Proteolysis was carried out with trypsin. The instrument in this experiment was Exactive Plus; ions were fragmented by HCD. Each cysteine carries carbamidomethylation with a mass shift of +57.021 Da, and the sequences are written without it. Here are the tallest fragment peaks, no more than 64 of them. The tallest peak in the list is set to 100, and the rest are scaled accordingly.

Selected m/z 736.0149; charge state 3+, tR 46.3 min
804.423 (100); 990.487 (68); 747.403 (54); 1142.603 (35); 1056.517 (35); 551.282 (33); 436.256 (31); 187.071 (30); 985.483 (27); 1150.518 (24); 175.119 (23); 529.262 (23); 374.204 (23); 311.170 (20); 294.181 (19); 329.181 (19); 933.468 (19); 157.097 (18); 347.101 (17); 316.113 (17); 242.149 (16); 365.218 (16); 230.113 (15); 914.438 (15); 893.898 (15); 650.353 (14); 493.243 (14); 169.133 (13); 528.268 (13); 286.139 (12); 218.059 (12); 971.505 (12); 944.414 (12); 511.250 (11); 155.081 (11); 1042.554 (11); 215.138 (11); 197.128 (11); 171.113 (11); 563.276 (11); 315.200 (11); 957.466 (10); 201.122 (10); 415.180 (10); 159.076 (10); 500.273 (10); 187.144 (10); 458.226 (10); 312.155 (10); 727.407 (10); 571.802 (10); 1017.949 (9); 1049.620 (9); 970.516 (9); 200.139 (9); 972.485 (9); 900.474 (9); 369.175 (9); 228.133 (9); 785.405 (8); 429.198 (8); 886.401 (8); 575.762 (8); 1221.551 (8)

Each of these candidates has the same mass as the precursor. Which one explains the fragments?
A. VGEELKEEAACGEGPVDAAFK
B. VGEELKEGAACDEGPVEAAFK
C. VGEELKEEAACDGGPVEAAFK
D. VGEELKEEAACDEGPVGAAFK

Candidate A. Matched b and y ion counts: 22 for A, 8 for B, 16 for C and 16 for D.

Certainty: almost certain
Fragment assignments:
m/z 294.18: y2
m/z 365.22: y3
m/z 436.26: y4
m/z 551.28: y5
m/z 650.35: y6
m/z 747.40: y7
m/z 374.20: y7++
m/z 804.42: y8
m/z 933.47: y9
m/z 990.49: y10
m/z 1150.52: y11
m/z 575.76: y11++
m/z 1221.55: y12
m/z 157.10: b2
m/z 286.14: b3
m/z 415.18: b4
m/z 528.27: b5
m/z 785.41: b7
m/z 914.44: b8
m/z 985.48: b9
m/z 493.24: b9++
m/z 1056.52: b10
m/z 458.23: y9-H2O++
m/z 972.49: y10-H2O
m/z 500.27: a5
m/z 155.08: GP internal
m/z 159.08: GE-CO internal
m/z 169.13: PV-CO internal
m/z 187.07: GE internal
m/z 197.13: PV internal
m/z 218.06: CG internal
m/z 312.16: PVD internal
m/z 316.11: GEE internal
m/z 347.10: CGE internal
m/z 369.18: GPVD internal
m/z 429.20: GEEL internal